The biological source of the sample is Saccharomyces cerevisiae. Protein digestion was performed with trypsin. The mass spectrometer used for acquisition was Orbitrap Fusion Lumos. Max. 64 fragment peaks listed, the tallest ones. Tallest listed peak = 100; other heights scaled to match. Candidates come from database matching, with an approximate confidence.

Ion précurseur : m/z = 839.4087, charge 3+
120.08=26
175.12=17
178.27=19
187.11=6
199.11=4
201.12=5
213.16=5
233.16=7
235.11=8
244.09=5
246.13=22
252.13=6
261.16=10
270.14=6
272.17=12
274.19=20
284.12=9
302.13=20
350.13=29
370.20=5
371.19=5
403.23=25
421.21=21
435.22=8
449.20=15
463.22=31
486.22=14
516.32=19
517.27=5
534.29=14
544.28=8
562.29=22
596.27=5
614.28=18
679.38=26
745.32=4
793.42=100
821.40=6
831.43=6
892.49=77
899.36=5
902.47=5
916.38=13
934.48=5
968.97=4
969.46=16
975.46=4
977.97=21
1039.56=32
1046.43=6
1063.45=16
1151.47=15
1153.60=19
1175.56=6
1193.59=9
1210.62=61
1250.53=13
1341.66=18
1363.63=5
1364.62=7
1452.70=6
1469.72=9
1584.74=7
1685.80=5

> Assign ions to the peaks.
175.12: y1 +R, 274.19: y2 +V, 403.23: y3 +E, 516.32: y4 +I, 679.38: y5 +Y, 793.42: y6 +N, 892.49: y7 +V, 1039.56: y8 +F, 1153.60: y9 +N, 1210.62: y10 +G, 1341.66: y11 +M, 1469.72: y12 +Q, 1584.74: y13 +D, 1685.80: y14 +T, 977.97: y17 2+ +PTA, 187.11: b2 +VS, 302.13: b3 +D, 449.20: b4 +F, 562.29: b5 +L, 831.43: b8 +PTA, 1175.56: b11 +TDQ, 1363.63: b13 +MG, 1193.59: y10-NH3, 1452.70: y12-NH3, 968.97: y17-H2O 2+, 969.46: y17-NH3 2+, 284.12: b3-H2O, 544.28: b5-H2O, 421.21: a4, 534.29: a5, 199.11: PT internal, 233.16: FL-CO internal, 244.09: DQ internal, 252.13: PTA-H2O internal, 261.16: FL internal, 270.14: PTA internal, 350.13: SDF internal, 371.19: PTAT internal, 463.22: SDFL internal, 486.22: PTATD internal, 614.28: PTATDQ internal, 120.08: immonium F, 1364.62: b13 isotope

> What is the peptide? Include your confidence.
VSDFLPTATDQMGNFVNYIEVR
Reliability: 0.99